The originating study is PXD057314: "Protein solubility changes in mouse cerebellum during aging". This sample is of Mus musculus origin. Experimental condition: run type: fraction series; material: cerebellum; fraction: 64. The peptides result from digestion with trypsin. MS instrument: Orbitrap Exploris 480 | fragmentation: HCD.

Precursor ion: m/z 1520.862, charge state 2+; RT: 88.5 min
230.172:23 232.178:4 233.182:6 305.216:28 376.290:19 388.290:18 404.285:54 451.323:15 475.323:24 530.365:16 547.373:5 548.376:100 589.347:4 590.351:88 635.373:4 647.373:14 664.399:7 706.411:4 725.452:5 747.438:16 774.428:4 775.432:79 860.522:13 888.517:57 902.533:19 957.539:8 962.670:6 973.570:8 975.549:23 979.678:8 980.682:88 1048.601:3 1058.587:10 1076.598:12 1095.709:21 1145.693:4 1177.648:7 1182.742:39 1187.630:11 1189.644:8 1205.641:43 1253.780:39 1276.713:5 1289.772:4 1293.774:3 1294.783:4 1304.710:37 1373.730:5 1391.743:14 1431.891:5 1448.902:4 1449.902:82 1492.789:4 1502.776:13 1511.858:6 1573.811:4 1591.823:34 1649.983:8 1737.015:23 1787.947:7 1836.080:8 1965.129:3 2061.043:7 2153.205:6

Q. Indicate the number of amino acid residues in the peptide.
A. 21 residues long.

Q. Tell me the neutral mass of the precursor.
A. With 1.00728 as the proton mass, (m/z − 1.00728) × 2 = 3039.709 Da.

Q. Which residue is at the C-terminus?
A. Residue: lysine (K).

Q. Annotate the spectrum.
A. 548.376 [y2]; 980.682 [y3]; 590.351 [b3]; 1449.902 [y8]; 775.432 [b5]; 888.517 [b6]; 404.285 [b1]; 1205.641 [b9]; 1253.780 [y6]; 1182.742 [y5]; 1304.710 [b10]; 1591.823 [b13]; 305.216 [intact tag]; 475.323 [b2]; 1737.015 [y11]; 975.549 [b7]; 1095.709 [y4]; 376.290 [a1]; 902.533 [PVASDK(tmtpro) internal]; 530.365 [y2-H2O]; 747.438 [a5]; 451.323 [y1]; 1391.743 [b11]; 647.373 [b4]; 860.522 [a6]; 1502.776 [b12-H2O]; 1076.598 [b8]; 1187.630 [b9-H2O]; 1058.587 [b8-H2O]; 957.539 [b7-H2O]; 1649.983 [y10]; 1836.080 [y12]; 1787.947 [b15]; 2061.043 [b18]; 1177.648 [a9]; 2153.205 [y15]; 962.670 [y3-H2O]; 1511.858 [prec-H2O 2+]; 1431.891 [y8-H2O]; 1373.730 [b11-H2O]; 1276.713 [a10]; 1573.811 [b13-H2O]; 706.411 [ASDK(tmtpro) internal]; 635.373 [SDK(tmtpro) internal]; 1048.601 [a8]; 1965.129 [y13]

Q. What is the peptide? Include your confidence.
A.
  (tmtpro)-VADGQISTEVSEAPVASDK(tmtpro)PK(tmtpro) | firm, 99%